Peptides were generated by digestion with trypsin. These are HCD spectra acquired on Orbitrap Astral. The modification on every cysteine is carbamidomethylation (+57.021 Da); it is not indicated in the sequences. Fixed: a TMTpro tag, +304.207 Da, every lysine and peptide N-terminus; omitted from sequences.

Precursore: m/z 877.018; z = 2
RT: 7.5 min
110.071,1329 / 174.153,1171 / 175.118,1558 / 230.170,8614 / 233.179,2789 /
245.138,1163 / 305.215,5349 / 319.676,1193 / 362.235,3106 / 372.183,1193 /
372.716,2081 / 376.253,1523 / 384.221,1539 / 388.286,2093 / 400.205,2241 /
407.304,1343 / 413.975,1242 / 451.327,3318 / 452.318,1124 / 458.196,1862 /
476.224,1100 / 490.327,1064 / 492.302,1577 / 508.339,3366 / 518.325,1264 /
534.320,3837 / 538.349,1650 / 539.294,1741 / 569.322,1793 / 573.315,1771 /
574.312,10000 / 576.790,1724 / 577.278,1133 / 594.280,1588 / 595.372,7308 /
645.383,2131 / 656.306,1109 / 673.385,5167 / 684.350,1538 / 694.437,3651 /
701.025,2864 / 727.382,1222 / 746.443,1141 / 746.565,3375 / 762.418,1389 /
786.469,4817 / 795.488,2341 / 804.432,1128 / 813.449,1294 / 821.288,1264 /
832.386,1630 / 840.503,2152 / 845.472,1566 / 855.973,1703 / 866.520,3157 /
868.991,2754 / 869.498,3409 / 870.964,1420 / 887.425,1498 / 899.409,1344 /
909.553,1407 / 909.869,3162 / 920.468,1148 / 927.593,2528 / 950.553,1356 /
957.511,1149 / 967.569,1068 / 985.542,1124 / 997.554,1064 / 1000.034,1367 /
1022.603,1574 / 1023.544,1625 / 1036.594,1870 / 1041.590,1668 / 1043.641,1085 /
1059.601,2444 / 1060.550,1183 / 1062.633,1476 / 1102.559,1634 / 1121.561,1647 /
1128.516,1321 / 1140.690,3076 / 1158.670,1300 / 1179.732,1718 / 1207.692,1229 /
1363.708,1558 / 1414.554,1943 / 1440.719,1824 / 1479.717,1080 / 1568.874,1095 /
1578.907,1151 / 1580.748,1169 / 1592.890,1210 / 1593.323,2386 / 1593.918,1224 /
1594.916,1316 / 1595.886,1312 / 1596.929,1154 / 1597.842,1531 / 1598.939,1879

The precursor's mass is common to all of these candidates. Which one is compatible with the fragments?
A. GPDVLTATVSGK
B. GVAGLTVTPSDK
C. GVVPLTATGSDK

Answer: A, GPDVLTATVSGK.

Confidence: 99%
What each peak is: y_1 = 451.33; y_2 = 508.34; y_3 = 595.37; y_4 = 694.44; y_5 = 795.49; y_6 = 866.52; y_7 = 967.57; y_9 = 1179.73; b_1 = 362.24; b_3 = 574.31; b_4 = 673.39; b_5 = 786.47; b_8 = 1059.60; b_9 = 1158.67; y_2-H2O = 490.33; y_7-NH3 = 950.55; y_8-H2O = 1062.63; b_6-H2O = 869.50; b_8-H2O = 1041.59; cleaved tag = 305.22